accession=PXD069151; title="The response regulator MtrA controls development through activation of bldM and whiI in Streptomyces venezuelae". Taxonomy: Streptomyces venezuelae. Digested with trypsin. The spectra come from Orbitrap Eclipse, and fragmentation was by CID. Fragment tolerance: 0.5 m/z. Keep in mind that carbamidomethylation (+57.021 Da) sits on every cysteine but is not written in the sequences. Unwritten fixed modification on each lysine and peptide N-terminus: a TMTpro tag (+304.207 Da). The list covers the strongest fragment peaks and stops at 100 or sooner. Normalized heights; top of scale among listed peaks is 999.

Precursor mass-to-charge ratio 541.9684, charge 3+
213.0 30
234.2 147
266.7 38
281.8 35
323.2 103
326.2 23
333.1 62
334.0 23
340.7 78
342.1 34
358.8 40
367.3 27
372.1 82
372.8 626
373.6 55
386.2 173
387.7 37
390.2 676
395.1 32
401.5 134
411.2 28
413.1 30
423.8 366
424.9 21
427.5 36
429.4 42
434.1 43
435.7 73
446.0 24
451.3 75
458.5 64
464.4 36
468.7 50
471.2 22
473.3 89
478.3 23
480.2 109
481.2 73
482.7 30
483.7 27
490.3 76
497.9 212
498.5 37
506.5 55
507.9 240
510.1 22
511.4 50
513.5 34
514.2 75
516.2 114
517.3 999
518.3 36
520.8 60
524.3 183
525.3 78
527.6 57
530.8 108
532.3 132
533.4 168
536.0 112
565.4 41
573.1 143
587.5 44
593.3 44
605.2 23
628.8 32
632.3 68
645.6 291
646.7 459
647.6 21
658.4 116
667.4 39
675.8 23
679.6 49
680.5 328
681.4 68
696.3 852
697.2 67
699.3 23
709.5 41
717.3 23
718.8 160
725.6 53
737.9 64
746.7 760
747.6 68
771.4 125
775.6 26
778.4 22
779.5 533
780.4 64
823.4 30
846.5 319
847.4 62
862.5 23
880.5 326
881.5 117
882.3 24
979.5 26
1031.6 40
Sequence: VQLVGDDLFVTN, probability 0.45; alternatively VQIVGDDLFVTN, probability 0.45
I/L variants: identical fragment masses.
Identified fragments (top candidate): 234.2 y2+, 372.8 b4++, 401.5 b5++, 480.2 y4+, 516.2 b7++, 532.3 b2+, 536.0 precursor-H2O+++, 573.1 b8++, 593.3 y5+, 645.6 b3+, 646.7 b9++, 696.3 b10++, 746.7 b11++, 823.4 y7+, 880.5 y8+, 881.5 y8+ isotope, 979.5 y9+, 1031.6 b7+